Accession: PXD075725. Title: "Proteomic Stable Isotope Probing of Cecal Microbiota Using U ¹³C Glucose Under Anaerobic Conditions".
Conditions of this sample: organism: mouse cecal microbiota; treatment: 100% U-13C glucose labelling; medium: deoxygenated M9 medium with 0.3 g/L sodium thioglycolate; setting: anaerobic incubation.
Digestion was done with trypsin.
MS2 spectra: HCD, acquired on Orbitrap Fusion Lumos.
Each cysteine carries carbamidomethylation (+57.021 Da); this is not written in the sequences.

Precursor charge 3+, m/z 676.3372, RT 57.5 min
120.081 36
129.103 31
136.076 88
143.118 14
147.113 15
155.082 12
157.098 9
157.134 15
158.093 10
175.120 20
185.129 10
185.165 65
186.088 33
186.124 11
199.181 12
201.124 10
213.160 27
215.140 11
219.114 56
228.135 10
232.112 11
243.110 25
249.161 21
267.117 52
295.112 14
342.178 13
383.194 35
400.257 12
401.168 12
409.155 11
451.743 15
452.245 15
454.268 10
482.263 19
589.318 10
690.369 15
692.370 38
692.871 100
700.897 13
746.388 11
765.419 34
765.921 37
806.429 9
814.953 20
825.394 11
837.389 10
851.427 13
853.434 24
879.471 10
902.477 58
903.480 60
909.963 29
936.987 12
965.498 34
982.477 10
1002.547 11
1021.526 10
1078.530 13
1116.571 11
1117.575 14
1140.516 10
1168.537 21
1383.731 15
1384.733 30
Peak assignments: {"147.11": "y1 +K", "589.32": "y5", "690.37": "y6 +T", "853.43": "y7 +Y", "982.48": "y8 +E", "1168.54": "y10 +GE", "213.16": "b2 +VL", "746.39": "b7", "129.10": "y1-H2O", "185.17": "a2", "136.08": "Imm-Y"}
Plausible peptides:
1) VLYAGQNIGEEYTAELEK [probable]
Modifications: none | Theoretical neutral mass: 2025.9895 Da | Error: +0.1 ppm | Intensity explained: 22% | Bond coverage: 8 of 17 | Order not shown by the fragments: V1-L2, Y3-N7, G9-E10, A14-E17